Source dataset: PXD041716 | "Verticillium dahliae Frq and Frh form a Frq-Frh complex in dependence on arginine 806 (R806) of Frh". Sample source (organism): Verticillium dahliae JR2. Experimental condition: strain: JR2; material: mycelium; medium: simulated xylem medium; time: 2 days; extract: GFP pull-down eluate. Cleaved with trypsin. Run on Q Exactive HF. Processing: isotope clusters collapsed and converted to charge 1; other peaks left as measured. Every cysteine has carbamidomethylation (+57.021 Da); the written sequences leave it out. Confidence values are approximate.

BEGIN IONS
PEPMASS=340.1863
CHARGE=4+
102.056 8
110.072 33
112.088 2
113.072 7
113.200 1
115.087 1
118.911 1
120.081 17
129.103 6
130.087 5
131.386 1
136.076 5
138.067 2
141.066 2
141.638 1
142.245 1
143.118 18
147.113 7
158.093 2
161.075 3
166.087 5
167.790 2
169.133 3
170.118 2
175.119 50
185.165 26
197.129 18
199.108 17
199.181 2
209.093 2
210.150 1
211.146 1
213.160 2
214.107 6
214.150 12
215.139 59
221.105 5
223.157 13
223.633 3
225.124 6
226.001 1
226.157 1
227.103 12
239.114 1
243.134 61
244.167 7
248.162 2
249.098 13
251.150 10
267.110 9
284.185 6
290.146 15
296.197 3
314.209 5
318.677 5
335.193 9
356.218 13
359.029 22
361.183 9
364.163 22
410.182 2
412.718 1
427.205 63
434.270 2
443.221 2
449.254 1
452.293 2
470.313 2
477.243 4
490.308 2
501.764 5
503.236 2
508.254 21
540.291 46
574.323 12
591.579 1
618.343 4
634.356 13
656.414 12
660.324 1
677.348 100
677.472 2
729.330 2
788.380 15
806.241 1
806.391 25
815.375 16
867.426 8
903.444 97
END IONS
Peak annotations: y1 (175.12), y2 (290.15), y3 (427.21), y3^2 (214.11), y4 (540.29), y5 (677.35), y6 (806.39), y7 (903.44), y8^2 (501.76), b2 (243.13), b3 (356.22), y1-17 (158.09), y3-17 (410.18), y5-17 (660.32), y6-18 (788.38), y7-18^2 (443.22), b2-18 (225.12), a2 (215.14), internal VP-28 (169.13), internal LV-28 (185.17), internal VP (197.13), internal PE-28 (199.11), internal PE-18 (209.09), internal LV (213.16), internal HI-28 (223.16), internal PE (227.10), internal EH-28 (239.11), internal EH-18 (249.10), internal HI (251.15), internal EH (267.11), internal PEH (364.16), internal PEHI (477.24), internal HIHD (503.24), internal PEHIHD (729.33), E immonium (102.06), H immonium (110.07), R-17 immonium (112.09)
Putative IDs:
1) LELVPEHIHDR - 99%
PTMs: none
Formula: C60H96N18O18
Intensity explained: 73%
Bonds covered: 9 of 10
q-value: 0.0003
From protein: Fructose-1,6-bisphosphatase (BJF96_g3034, A0A2J8F4M6)
Protein positions: 316-326
Organism: Verticillium dahliae
Measured neutral mass: 1356.716 Da